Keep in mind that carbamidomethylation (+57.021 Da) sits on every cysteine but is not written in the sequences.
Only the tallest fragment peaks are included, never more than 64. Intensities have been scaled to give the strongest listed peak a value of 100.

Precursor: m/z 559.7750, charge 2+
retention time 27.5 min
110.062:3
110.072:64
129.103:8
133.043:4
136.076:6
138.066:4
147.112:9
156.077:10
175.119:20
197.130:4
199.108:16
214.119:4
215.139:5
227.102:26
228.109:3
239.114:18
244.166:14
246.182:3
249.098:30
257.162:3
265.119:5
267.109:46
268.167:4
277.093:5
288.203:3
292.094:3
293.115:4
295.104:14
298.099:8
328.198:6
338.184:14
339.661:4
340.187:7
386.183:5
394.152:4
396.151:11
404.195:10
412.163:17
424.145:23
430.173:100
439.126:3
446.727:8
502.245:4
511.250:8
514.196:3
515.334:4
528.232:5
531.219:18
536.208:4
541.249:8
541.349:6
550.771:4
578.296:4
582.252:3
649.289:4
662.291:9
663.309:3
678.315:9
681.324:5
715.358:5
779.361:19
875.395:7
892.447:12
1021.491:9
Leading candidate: PEITHHCPK (99%)
Modified residues: only the fixed ones; Elemental formula: C48H75N15O14S; Calculated mass: 1117.5339 Da; Precursor error: +1.4 ppm; Bonds covered: 8 of 8; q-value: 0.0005; Protein's organism: Homo sapiens; Observed mass: 1117.535 Da; Termini: one end was not made by the enzyme; Order not fixed by the main ion series: none
Peak identities:
110.062:3 "none"
110.072:64 "H immonium"
129.103:8 "y1-H2O"
133.043:4 "C(cam) immonium"
136.076:6 "none"
138.066:4 "none"
147.112:9 "y1"
156.077:10 "none"
175.119:20 "none"
197.130:4 "none"
199.108:16 "a2"
214.119:4 "none"
215.139:5 "none"
227.102:26 "b2"
228.109:3 "none"
239.114:18 "none"
244.166:14 "y2"
246.182:3 "none"
249.098:30 "none"
257.162:3 "none"
265.119:5 "none"
267.109:46 "none"
268.167:4 "none"
277.093:5 "none"
288.203:3 "none"
292.094:3 "none"
293.115:4 "none"
295.104:14 "none"
298.099:8 "none"
328.198:6 "none"
338.184:14 "none"
339.661:4 "y5++"
340.187:7 "b3"
386.183:5 "none"
394.152:4 "none"
396.151:11 "none"
404.195:10 "y3"
412.163:17 "none"
424.145:23 "none"
430.173:100 "none"
439.126:3 "none"
446.727:8 "y7++"
502.245:4 "y8-H2O++"
511.250:8 "y8++"
514.196:3 "none"
515.334:4 "none"
528.232:5 "none"
531.219:18 "none"
536.208:4 "internal-THHC"
541.249:8 "y4"
541.349:6 "none"
550.771:4 "p-H2O++"
578.296:4 "b5"
582.252:3 "none"
649.289:4 "none"
662.291:9 "none"
663.309:3 "none"
678.315:9 "y5"
681.324:5 "none"
715.358:5 "b6"
779.361:19 "y6"
875.395:7 "b7"
892.447:12 "y7"
1021.491:9 "y8"

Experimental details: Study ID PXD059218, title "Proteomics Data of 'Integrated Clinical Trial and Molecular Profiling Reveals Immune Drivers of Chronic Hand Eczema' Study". The sample analysed here came from Homo sapiens. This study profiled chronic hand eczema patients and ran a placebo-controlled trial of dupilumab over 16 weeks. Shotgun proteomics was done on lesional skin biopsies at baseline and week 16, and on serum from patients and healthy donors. 4-mm lesional hand skin biopsies (or serum); trypsin digestion; label-free shotgun LC-MS/MS on an Orbitrap Exploris 480. Experimental condition: material: skin. Digested with trypsin. MS/MS on Orbitrap Exploris 480, fragmentation by HCD.